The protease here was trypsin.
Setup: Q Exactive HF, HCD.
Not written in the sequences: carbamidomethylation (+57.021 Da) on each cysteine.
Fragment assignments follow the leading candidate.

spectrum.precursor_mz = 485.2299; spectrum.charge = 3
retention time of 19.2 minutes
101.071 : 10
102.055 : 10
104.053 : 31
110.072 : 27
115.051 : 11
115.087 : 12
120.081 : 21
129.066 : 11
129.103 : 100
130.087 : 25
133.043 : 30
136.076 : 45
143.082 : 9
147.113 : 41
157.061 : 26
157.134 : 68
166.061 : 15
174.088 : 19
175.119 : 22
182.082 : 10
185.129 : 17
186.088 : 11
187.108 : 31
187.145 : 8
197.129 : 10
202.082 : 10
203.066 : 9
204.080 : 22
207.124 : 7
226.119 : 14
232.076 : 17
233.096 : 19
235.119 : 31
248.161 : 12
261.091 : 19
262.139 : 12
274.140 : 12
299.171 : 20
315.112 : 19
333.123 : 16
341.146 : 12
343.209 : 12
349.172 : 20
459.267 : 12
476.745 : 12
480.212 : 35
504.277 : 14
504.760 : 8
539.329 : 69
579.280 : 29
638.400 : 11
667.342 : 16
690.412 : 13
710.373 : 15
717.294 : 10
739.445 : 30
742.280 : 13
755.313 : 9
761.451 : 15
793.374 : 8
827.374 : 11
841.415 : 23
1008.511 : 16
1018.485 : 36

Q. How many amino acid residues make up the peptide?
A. 13 residues in total.

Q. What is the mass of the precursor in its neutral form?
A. Computed: 1452.668 Da. Method: (m/z − 1.00728) × 3.

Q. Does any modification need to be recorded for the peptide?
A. No.

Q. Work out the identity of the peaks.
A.
* 147.113 = y1+
* 262.139 = y2+
* 349.172 = y3+
* 480.212 = y4+
* 579.280 = y5+
* 793.374 = y7+
* 1018.485 = y9+
* 202.082 = b2+
* 129.103 = y1-H2O+
* 130.087 = y1-NH3+
* 174.088 = a2+
* 341.146 = internal-PQD
* 101.071 = imm(Q)
* 104.053 = imm(M)
* 110.072 = imm(H)

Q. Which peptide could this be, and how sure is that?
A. NSPHPQDVVMSDK (confident, 99%)

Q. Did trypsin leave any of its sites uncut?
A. No.

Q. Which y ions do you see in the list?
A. y1, y2, y3, y4, y5, y7 and y9.